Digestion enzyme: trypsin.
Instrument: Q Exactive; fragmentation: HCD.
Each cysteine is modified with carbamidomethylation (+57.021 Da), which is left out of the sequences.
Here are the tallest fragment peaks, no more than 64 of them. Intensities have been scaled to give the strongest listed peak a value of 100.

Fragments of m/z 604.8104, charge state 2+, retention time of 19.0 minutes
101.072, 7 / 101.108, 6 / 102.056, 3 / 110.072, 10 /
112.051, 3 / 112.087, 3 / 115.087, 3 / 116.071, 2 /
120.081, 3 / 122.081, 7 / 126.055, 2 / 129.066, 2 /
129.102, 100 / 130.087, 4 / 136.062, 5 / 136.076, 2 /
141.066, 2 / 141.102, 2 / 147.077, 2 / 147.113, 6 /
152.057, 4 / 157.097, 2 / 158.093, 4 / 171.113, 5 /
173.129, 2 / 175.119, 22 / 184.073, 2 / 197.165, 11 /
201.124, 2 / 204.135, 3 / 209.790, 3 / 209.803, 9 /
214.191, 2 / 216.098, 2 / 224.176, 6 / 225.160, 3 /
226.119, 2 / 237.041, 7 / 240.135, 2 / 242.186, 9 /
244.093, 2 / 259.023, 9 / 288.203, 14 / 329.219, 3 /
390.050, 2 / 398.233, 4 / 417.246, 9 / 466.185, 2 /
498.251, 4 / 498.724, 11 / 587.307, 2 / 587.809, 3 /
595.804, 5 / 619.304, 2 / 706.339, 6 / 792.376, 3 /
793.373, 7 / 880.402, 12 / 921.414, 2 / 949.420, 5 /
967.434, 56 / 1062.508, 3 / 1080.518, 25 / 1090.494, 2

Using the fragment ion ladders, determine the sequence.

Precursor record: m/z 604.8104 | charge 2+ | neutral mass 1207.606 Da.

y ladder as read from the C-terminus, with water plus a proton (19.018) as the base:
y1 175.119: +156.101 = R
y2 288.203: +113.084 = L/I
y3 417.246: +129.043 = E
y5 619.304: +202.058 = possibly A + M, or D + S (order not shown)
y6 706.339: +87.035 = S
y7 793.373: +87.034 = S
y8 880.402: +87.029 = S
y9 967.434: +87.032 = S
y10 1080.518: +113.084 = L/I
Last y ion to MH+: 128.10 = K

b series, reading in from the N-terminus, initial value a proton (1.007):
b2 242.186: +241.179 = possibly K + L/I (order not shown)
b3 329.219: +87.033 = S
b ion 792.376: +463.157 = an open gap
b ion 921.414: +129.038 = E
Spacing between the final b ion and MH+ minus water: 269.19 = possibly L/I + R (order not shown)

What the steps support is KLSSSS[202.058 Da]ELR; they leave the rest open. L is written for L/I.

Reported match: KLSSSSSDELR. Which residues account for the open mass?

202.058 Da is SD, whose residues add up to 202.059.
The whole peptide comes to 1207.604 Da, against 1207.606 measured.

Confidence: 0.99
Fragment matches: 101.108 (a1), 102.056 (immonium E), 112.087 (immonium R-NH3), 158.093 (y1-NH3), 173.129 (internal LS-CO), 175.119 (y1), 201.124 (internal LS), 214.191 (a2), 224.176 (b2-H2O), 225.160 (b2-NH3), 242.186 (b2), 288.203 (y2), 329.219 (b3), 417.246 (y3), 595.804 (precursor-H2O++), 619.304 (y5), 706.339 (y6), 792.376 (b8), 793.373 (y7), 880.402 (y8), 921.414 (b9), 949.420 (y9-H2O), 967.434 (y9), 1062.508 (y10-H2O), 1080.518 (y10)